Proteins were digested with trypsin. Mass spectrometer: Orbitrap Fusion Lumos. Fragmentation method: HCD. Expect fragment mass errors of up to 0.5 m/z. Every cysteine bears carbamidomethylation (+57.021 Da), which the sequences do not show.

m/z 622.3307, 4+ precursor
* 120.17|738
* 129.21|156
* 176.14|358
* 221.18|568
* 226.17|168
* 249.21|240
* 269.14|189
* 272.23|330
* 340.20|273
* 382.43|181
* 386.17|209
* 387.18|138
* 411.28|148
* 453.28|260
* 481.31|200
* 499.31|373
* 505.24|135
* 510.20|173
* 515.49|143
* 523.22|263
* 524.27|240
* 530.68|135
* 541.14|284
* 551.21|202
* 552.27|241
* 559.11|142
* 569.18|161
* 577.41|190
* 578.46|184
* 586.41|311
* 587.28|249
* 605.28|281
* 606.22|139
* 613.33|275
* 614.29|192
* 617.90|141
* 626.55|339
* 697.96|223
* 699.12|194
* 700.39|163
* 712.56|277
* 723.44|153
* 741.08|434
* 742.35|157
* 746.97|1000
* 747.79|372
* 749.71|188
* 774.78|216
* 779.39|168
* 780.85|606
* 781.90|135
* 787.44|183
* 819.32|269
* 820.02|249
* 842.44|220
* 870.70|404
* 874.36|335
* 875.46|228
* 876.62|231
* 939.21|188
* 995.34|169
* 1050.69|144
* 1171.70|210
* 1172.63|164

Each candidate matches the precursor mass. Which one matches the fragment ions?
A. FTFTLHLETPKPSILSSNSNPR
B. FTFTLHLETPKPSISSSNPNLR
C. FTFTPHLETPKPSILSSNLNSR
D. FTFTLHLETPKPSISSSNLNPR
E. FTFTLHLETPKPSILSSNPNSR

Choice D (FTFTLHLETPKPSISSSNLNPR). Matches (b and y ions) = 19 for A, 18 for B, 10 for C, 21 for D and 17 for E.

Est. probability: 0.99
Assigned peaks: 746.97 y(20)+++ | 120.17 imm. F | 780.85 y(21)+++ | 221.18 a(2) | 870.70 y(16)++ | 499.31 y(4) | 626.55 y(17)+++ | 874.36 y(8) | 272.23 y(2) | 586.41 y(11)++ | 613.33 y(5) | 249.21 b(2) | 875.46 y(8) iso1 | 697.96 y(19)+++ or b(12)-H2O++ | 842.44 b(7)-H2O | 1171.70 y(11) | 386.17 y(3) | 481.31 y(4)-H2O | 939.21 y(17)++ | 749.71 y(14)++ | 787.44 y(7) | 1172.63 y(11) iso1 | 700.39 y(6) | 617.90 p-H2O++++